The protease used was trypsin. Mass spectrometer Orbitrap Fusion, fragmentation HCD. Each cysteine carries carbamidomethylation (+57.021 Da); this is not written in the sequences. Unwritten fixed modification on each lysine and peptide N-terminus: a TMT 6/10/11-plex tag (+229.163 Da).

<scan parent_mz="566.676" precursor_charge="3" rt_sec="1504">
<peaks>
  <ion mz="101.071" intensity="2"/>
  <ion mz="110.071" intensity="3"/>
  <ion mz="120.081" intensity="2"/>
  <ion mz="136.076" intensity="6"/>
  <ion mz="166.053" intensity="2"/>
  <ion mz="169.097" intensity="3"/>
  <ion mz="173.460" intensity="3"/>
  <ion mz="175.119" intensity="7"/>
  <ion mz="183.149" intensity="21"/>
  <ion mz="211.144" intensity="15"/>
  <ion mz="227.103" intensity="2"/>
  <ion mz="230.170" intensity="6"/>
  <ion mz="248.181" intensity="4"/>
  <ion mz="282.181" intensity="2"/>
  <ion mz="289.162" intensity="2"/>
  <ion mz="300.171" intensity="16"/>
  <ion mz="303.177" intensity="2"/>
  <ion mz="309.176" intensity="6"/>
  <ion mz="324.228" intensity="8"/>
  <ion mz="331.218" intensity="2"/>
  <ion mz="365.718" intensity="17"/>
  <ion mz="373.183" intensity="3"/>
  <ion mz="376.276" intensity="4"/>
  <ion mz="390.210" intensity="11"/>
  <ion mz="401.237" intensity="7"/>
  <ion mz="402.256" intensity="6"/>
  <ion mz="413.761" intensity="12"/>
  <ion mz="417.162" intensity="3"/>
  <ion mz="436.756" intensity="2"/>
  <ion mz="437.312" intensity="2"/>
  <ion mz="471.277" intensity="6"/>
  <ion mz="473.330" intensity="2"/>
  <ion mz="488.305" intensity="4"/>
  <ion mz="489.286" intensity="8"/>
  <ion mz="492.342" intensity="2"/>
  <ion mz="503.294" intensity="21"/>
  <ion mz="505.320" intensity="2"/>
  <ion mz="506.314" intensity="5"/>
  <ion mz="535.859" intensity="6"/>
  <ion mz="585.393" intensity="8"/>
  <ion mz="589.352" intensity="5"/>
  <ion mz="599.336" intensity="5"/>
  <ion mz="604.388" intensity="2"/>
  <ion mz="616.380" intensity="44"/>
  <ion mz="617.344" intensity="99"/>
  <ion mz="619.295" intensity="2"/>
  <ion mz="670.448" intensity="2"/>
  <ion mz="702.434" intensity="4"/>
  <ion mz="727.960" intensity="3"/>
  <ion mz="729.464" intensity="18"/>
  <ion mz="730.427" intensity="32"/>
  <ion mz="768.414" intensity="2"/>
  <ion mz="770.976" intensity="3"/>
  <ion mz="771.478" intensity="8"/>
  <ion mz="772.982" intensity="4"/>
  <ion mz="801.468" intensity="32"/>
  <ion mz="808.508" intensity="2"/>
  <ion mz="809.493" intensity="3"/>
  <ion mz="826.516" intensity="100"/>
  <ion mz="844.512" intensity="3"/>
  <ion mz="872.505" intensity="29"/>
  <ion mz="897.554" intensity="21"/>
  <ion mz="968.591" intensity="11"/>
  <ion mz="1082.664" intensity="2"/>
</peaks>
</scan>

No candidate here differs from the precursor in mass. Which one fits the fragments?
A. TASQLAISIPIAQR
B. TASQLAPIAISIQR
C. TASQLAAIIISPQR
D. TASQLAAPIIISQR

The answer is D. Per candidate, the matched b and y ions number 10 for A, 12 for B, 13 for C and 17 for D.

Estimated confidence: 99%
Peak identities: 826.516 = y7, 617.344 = b4, 616.380 = y5, 730.427 = b5, 801.468 = b6, 872.505 = b7, 897.554 = y8, 503.294 = y4, 183.149 = int PI-CO, 729.464 = y6, 211.144 = int PI, 413.761 = y7²⁺, 968.591 = y9, 390.210 = y3, 489.286 = b3, 324.228 = int PII, 175.119 = y1, 471.277 = b3-H2O, 402.256 = b2, 230.170 = tag ion, 599.336 = b4-H2O, 589.352 = a4, 702.434 = a5, 809.493 = y7-NH3, 373.183 = y3-NH3, 169.097 = int AP, 844.512 = a7, 101.071 = imm. Q, 331.218 = b1, 808.508 = y7-H2O, 303.177 = y2, 282.181 = int API, 437.312 = int PIII